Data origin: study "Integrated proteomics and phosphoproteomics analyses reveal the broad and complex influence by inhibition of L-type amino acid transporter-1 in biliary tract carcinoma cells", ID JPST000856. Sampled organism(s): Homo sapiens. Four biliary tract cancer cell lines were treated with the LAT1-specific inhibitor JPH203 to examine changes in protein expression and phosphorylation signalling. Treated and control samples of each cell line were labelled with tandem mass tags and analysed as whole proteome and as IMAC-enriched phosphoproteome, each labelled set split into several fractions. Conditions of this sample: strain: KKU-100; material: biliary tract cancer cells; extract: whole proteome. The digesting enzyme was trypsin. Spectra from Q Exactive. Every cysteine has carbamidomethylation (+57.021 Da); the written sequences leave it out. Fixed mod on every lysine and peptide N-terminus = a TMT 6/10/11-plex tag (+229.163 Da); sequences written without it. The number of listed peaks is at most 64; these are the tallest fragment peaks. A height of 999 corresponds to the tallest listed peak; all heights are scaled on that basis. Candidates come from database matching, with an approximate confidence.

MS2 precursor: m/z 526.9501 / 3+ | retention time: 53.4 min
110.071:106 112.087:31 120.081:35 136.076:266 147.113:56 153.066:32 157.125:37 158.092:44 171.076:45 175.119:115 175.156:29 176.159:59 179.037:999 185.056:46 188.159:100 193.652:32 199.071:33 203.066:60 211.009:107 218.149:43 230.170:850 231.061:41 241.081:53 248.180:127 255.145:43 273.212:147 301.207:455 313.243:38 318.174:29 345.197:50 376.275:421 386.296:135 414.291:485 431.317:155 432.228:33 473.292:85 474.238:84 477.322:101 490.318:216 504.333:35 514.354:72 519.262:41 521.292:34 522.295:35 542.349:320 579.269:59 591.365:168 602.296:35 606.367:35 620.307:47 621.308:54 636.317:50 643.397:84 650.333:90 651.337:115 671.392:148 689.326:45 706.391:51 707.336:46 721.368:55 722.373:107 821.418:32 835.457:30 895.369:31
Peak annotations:
  376.275 y1 +K
  490.318 y2 +N
  591.365 y3 +T
  706.391 y4 +D
  821.418 y5 +N(deam)
  301.207 b1 +A
  414.291 b2 +I
  542.349 b3 +Q
  671.392 b4 +E
  473.292 y2-NH3
  273.212 a1
  386.296 a2
  514.354 a3
  643.397 a4
  230.170 intact tag
First choice: AIQESN(deam)DTNK
Confidence: almost certain
Chemical formula: C60[13C]8H113N15[15N]2O25
Precursor mass error: -1.1 ppm
Explained intensity: 48%
Measured neutral mass: 1577.828 Da
Residues the ladder does not order: none